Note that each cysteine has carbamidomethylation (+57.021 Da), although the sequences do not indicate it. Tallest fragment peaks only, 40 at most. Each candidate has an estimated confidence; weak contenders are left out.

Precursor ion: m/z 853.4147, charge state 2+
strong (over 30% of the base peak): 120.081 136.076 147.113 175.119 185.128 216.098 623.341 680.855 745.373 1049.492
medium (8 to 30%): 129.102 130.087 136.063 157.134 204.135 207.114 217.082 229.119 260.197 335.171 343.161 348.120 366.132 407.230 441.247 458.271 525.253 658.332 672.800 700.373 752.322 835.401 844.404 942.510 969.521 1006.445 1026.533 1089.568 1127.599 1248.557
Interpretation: SEEDRFLEQNPSVR (99%)
PTMs: none
Molecular formula: C71H112N22O27
Monoisotopic mass: 1704.8067 Da
Mass error: +4.8 ppm
Backbone bonds with an ion: 8 of 13
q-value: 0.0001
Protein: Strictosidine synthase conserved region domain-containing protein (CELE_T12G3.4, Q22437)
Location: 358-371
Protein's organism: Caenorhabditis elegans
Observed mass: 1704.815 Da
Order not shown by the fragments: S1-E2, L7-E8, Q9-N10, P11-V13
Peak assignments: 175.119 -> y(1) | 458.271 -> y(4) | 700.373 -> y(6) | 942.510 -> y(8) | 1089.568 -> y(9) | 623.341 -> y(10)^2+ | 680.855 -> y(11)^2+ | 745.373 -> y(12)^2+ | 217.082 -> b(2) | 1006.445 -> b(8) | 1248.557 -> b(10) | 441.247 -> y(4)-NH3 | 844.404 -> prec-H2O^2+ | 120.081 -> imm F

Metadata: The study's record names Caenorhabditis elegans and Homo sapiens. Proteins were subjected to digestion with trypsin. Fragmentation by HCD; spectra measured on Q Exactive HF.